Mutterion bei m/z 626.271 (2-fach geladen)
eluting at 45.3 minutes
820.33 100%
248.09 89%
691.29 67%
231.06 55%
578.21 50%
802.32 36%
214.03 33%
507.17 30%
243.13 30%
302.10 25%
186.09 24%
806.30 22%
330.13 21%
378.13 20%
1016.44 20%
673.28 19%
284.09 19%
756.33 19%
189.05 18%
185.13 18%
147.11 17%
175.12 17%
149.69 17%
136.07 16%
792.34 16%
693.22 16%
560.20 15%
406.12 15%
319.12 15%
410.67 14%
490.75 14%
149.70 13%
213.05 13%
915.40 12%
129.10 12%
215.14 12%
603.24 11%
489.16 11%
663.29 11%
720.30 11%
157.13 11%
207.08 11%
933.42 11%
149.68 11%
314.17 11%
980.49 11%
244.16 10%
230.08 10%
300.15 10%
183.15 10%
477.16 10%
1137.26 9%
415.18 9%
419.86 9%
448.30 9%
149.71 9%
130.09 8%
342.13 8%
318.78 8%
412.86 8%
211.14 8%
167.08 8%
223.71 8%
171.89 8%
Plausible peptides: {"TM(ox)EEALELAND": "confident"}
PTMs: oxidation on M2; Theoretical neutral mass: 1250.5336 Da; Bond coverage: 7 of 10; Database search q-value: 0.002; Observed mass: 1250.527 Da
Labelled peaks:
820.33 100% b(7)
248.09 89% y(2)
691.29 67% b(6)
231.06 55% y(2)-17
578.21 50% b(5)
802.32 36% b(7)-18
214.03 33% n/a
507.17 30% b(4)
243.13 30% LE internal
302.10 25% y(3)-17
186.09 24% AN internal
806.30 22% n/a
330.13 21% EEA internal
378.13 20% b(3)
1016.44 20% n/a
673.28 19% b(6)-18
284.09 19% n/a
756.33 19% b(7)-64
189.05 18% n/a
185.13 18% AL internal
147.11 17% n/a
175.12 17% n/a
149.69 17% n/a
136.07 16% n/a
792.34 16% a(7)
693.22 16% n/a
560.20 15% b(5)-18
406.12 15% M(ox)EE internal
319.12 15% y(3)
410.67 14% n/a
490.75 14% n/a
149.70 13% n/a
213.05 13% n/a
915.40 12% b(8)-18
129.10 12% n/a
215.14 12% LE-28 internal
603.24 11% n/a
489.16 11% b(4)-18
663.29 11% a(6)
720.30 11% n/a
157.13 11% AL-28 internal
207.08 11% n/a
933.42 11% b(8)
149.68 11% n/a
314.17 11% EAL internal
980.49 11% n/a
244.16 10% n/a
230.08 10% y(2)-18
300.15 10% n/a
183.15 10% n/a
477.16 10% M(ox)EEA internal
1137.26 9% n/a
415.18 9% y(4)-17
419.86 9% n/a
448.30 9% n/a
149.71 9% n/a
130.09 8% n/a
342.13 8% n/a
318.78 8% n/a
412.86 8% n/a
211.14 8% n/a
167.08 8% n/a
223.71 8% n/a
171.89 8% n/a

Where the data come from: Cleavage enzyme: trypsin. Mass spectrometer Orbitrap Fusion Lumos, fragmentation HCD.